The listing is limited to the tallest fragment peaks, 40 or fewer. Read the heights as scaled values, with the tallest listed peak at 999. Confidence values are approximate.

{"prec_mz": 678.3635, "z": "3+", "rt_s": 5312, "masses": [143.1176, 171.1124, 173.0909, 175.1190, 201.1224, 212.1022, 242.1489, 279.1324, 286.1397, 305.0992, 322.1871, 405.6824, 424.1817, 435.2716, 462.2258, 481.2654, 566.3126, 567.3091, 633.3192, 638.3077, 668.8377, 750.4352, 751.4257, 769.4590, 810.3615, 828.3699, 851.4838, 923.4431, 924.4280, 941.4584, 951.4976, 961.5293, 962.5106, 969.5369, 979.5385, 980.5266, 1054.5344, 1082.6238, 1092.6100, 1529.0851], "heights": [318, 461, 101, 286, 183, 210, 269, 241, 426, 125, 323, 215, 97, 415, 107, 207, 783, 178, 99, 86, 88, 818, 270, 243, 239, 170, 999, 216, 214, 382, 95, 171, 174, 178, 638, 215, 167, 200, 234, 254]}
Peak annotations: 143.1176 a2, 171.1124 b2, 173.0909 int TA, 175.1190 y1, 242.1489 int LQ, 286.1397 b3, 322.1871 y2, 435.2716 y3, 481.2654 y8-H2O²⁺, 566.3126 y4, 750.4352 y6, 810.3615 b8-H2O, 828.3699 b8, 851.4838 y7, 923.4431 b9-H2O, 924.4280 b9-NH3, 941.4584 b9, 961.5293 y8-H2O, 962.5106 y8-NH3, 979.5385 y8, 1054.5344 b10
Ranking:
1. VADPENTTLLQTALMLFR (confidence 0.99)
Modifications: none
Precursor error: +1.2 ppm
Protein: 26S proteasome non-ATPase regulatory subunit 2 (PSYICH_LOCUS4281, A0A9P0CR93)
Location: 223-240
Protein's organism: Psylliodes chrysocephalus
Neutral mass: 2032.069 Da

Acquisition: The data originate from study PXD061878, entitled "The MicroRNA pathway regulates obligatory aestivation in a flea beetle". The biological material was derived from Psylliodes chrysocephalus. Sample conditions: material: whole body, adult females (pool of 4). The peptides result from digestion with trypsin. Instrument: Q Exactive, HCD.